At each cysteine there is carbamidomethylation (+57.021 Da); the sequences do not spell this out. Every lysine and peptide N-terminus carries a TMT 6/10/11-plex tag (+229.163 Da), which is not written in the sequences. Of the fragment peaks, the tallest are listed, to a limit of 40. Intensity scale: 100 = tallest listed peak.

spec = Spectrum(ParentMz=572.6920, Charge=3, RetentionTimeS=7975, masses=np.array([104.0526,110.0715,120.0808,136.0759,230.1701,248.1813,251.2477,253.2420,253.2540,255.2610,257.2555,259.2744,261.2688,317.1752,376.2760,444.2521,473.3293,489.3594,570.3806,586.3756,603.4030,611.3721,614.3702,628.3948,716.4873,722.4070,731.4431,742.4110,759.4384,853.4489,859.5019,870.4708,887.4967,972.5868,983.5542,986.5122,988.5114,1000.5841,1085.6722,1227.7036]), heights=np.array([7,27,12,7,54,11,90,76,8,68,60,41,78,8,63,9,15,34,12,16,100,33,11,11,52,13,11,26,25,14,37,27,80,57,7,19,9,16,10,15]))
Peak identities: 104.05 -> imm. M, 230.17 -> cleaved tag, 376.28 -> y1, 444.25 -> b5++, 489.36 -> y2, 586.38 -> y3-NH3, 603.40 -> y3, 611.37 -> b3-NH3, 628.39 -> b3, 716.49 -> y4, 731.44 -> a4, 742.41 -> b4-NH3, 759.44 -> b4, 859.50 -> a5, 870.47 -> b5-NH3, 887.50 -> b5, 972.59 -> a6, 983.55 -> b6-NH3, 1000.58 -> b6, 1227.70 -> b8
Candidate: RLEMQIINLK
Confidence: secure
Elemental formula: C71[13C]8H140N18[15N]2O19S | Precursor mass error: +0.5 ppm | Cleavages seen: 7 of 9 | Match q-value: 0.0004 | Neutral mass: 1715.054 Da | Residues whose order the peaks leave open: R1-E3

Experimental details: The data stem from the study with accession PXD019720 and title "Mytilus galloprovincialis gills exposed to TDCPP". The sample is from Mytilus galloprovincialis. Sample conditions: run type: fraction series; material: gills; mixed conditions: control, solvent control (acetone) and TDCPP 10 µg/L at 7 and 28 days; extract: high pH reversed-phase peptide fraction; fraction: fraction 8. The digesting enzyme was trypsin. Acquisition instrument: LTQ Orbitrap Elite.